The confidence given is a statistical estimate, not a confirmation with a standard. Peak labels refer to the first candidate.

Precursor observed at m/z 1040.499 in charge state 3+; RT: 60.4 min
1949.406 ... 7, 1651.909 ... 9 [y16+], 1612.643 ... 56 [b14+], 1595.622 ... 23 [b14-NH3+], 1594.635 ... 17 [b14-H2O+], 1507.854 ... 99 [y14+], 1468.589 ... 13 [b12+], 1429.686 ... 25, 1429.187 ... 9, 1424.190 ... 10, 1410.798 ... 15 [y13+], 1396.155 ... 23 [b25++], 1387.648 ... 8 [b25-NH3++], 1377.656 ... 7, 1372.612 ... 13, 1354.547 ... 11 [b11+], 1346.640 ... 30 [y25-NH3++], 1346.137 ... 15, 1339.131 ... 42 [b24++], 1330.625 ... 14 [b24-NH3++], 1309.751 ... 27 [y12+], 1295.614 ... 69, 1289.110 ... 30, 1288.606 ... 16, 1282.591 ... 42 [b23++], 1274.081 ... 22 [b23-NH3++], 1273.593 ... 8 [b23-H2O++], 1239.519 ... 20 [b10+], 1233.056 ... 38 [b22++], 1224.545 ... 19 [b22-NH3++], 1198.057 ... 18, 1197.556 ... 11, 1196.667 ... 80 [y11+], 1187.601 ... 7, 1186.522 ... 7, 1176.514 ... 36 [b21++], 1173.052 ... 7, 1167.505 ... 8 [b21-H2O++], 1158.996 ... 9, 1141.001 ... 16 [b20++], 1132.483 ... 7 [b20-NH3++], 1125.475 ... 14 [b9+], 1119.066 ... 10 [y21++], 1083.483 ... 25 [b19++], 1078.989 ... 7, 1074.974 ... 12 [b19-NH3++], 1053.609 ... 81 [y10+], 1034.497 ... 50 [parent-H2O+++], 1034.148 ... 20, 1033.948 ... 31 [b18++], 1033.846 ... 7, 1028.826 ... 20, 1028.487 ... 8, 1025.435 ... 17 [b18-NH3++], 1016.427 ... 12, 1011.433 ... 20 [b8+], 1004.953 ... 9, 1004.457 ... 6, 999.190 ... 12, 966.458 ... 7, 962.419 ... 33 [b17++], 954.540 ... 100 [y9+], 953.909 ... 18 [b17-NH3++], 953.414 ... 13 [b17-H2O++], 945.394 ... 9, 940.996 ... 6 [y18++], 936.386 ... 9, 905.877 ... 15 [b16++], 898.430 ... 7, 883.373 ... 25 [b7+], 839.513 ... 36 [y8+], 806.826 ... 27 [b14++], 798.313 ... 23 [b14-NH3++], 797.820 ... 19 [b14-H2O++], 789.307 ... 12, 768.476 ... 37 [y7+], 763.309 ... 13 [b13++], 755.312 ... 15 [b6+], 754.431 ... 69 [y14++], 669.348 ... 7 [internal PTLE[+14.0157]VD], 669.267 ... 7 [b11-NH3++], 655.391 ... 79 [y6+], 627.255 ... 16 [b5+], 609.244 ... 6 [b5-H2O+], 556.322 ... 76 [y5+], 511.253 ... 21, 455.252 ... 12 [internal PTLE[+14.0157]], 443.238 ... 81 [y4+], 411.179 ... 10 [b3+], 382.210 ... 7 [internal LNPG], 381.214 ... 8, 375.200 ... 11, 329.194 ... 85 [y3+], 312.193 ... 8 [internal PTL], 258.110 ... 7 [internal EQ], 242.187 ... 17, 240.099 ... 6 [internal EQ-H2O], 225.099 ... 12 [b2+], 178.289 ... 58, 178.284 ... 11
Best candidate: SHWSEQQQNNDNGSPTLE[+14.0157]VDALVLNPGR
P(correct): 0.90
Mods: methylation on E18 | Elemental formula: C131H203N41O48 | Theoretical neutral mass: 3118.4704 Da | Share of listed intensity explained: 77% | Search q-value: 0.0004 | From protein: Transcriptional regulatory protein CpxR (cpxR, P0AE89) | Organism: Escherichia coli | Order not shown by the fragments: S1-H2, S4-E5, P26-R28

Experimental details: Sample source (organism): Escherichia coli. Sample details: fraction: peptide SEC fraction 7. Digestion of the proteins employed trypsin. Fragment spectra were generated by HCD and measured on Orbitrap Fusion Lumos.